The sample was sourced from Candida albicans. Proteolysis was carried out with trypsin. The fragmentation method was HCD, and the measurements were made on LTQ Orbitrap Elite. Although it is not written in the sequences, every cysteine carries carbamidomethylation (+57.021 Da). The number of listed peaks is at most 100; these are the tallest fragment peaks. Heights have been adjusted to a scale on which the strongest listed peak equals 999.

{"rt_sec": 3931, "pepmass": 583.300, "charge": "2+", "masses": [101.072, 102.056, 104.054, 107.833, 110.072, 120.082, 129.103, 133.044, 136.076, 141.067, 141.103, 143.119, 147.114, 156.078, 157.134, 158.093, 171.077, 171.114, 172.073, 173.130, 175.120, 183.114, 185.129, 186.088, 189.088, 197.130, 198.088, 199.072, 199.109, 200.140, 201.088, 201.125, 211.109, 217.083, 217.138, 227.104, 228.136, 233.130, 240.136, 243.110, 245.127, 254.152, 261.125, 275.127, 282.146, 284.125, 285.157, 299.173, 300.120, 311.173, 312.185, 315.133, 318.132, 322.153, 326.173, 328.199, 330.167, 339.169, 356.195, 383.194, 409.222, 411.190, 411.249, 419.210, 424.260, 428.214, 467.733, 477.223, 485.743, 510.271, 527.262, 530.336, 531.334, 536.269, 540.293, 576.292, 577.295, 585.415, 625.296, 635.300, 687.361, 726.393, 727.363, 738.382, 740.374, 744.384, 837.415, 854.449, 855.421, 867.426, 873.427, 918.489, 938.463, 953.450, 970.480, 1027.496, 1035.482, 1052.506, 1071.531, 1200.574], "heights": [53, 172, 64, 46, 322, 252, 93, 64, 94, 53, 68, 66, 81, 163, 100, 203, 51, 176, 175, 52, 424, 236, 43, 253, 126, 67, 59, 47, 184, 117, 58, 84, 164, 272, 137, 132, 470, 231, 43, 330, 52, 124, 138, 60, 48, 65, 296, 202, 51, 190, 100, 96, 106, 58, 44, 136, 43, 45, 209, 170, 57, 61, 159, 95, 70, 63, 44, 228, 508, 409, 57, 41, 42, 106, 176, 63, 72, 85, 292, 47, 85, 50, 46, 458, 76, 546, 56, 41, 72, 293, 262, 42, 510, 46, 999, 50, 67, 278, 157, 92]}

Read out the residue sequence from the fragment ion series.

Converting the precursor at m/z 583.300 (2+) to neutral mass gives 1164.585 Da.

y ladder from the C-terminus, baseline water + proton = 19.018:
y1 175.120: +156.102 = R
y3 409.222: +234.102 = a mass that would fit A + Y, or F + S, or H + P
y4 510.271: +101.049 = T
y5 625.296: +115.025 = D
y6 738.382: +113.086 = L/I
y7 867.426: +129.044 = E
y8 938.463: +71.037 = A
y9 1052.506: +114.043 = N
Step from the final y ion to the whole peptide (MH+): 113.09 = L/I

b ions in order from the N-terminus, measured from a proton (1.007):
b2 228.136: +227.129 = a mass that would fit A + R, or L/I + N, or Q + V
b3 299.173: +71.037 = A
b4 428.214: +129.041 = E

From these steps alone: LNAELDT<gap 234.102>R. Leu and Ile weigh the same, so both are written L.

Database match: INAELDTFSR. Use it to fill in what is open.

Gap 234.102 -> FS (234.100)
Peptide mass: 1164.578 Da (calculated).

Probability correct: 99%
Peak labels:
y8: 938.463
b2: 228.136
y6: 738.382
y1: 175.120
y4: 510.271
y7: 867.426
y5: 625.296
y9: 1052.506
immonium F: 120.082
y1-NH3: 158.093
b3: 299.173
immonium E: 102.056
b2-NH3: 211.109
a2: 200.140
int. NAE: 315.133
y9-NH3: 1035.482
b4: 428.214
b4-NH3: 411.190
y3: 409.222
y2-NH3: 245.127
b3-NH3: 282.146
int. LDT: 330.167